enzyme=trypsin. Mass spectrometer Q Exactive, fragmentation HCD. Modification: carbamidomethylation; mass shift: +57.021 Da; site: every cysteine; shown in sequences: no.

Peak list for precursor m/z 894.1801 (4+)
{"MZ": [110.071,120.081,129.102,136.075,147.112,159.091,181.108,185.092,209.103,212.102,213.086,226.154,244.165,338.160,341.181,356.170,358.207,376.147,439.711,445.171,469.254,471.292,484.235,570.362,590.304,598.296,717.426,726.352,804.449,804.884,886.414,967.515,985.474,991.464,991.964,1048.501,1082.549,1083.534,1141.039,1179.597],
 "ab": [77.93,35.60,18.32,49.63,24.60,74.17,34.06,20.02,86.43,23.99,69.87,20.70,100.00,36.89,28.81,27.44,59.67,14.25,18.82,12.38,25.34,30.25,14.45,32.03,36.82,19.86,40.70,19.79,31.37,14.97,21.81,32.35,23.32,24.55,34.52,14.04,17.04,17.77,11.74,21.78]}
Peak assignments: 147.112 (y1 +K), 244.165 (y2 +P), 358.207 (y3 +N), 471.292 (y4 +I), 570.362 (y5 +V), 717.426 (y6 +F), 804.449 (y7 +S), 967.515 (y8 +Y), 1082.549 (y9 +D), 1179.597 (y10 +P), 590.304 (y10++), 209.103 (b2 +HA), 356.170 (b3 +F), 469.254 (b4 +I), 598.296 (b5 +E), 726.352 (b6 +Q), 985.474 (b9 +STA), 991.464 (b17++), 1083.534 (b19++ +LA), 1141.039 (b20++ +D), 129.102 (y1-H2O), 226.154 (y2-H2O), 341.181 (y3-NH3), 338.160 (b3-H2O), 484.235 (b9-H2O++), 181.108 (a2), 185.092 (int(PD-CO)), 212.102 (int(PN)), 213.086 (int(PD)), 376.147 (int(PDY)), 110.071 (imm. H), 120.081 (imm. F), 136.075 (imm. Y), 159.091 (imm. W), 991.964 (b17++ 13C)
Peptide candidates:
* HAFIEQSTAWLDAHYPNLADNPDYSFVINPK | 99%
Monoisotopic mass: 3572.7001 Da
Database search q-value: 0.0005
Stretches of unproven order: H1-A2, S7-A9, W10-N17, L18-A19